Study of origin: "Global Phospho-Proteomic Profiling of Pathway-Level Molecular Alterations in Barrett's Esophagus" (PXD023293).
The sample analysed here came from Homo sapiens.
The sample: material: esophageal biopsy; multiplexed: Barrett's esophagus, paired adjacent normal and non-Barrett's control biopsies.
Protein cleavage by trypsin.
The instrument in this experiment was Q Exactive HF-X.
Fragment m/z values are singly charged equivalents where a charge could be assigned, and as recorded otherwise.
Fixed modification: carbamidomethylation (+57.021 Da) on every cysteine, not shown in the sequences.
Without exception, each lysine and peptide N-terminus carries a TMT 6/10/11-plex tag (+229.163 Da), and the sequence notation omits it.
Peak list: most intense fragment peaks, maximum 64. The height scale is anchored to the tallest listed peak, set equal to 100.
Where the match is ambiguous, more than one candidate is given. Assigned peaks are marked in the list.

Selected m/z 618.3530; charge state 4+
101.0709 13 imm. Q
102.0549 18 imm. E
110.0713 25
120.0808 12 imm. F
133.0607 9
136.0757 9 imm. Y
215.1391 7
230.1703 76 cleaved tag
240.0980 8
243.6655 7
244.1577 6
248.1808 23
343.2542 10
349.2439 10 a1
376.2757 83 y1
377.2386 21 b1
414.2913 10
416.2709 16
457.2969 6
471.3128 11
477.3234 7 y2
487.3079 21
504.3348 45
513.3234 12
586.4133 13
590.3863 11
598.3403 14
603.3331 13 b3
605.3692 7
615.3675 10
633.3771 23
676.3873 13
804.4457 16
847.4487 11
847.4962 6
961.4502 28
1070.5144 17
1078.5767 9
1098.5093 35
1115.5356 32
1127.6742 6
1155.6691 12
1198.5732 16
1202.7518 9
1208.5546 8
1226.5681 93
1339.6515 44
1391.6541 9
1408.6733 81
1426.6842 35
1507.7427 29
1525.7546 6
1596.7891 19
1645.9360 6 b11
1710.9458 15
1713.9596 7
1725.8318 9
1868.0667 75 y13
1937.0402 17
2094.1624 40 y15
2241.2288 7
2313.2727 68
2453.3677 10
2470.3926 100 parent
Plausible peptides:
* FPEPGAIKVPEQGYTK with a sodium ion in place of a proton (+21.982 Da) (unlocalised)	30%
Precursor neutral mass: 2469.383 Da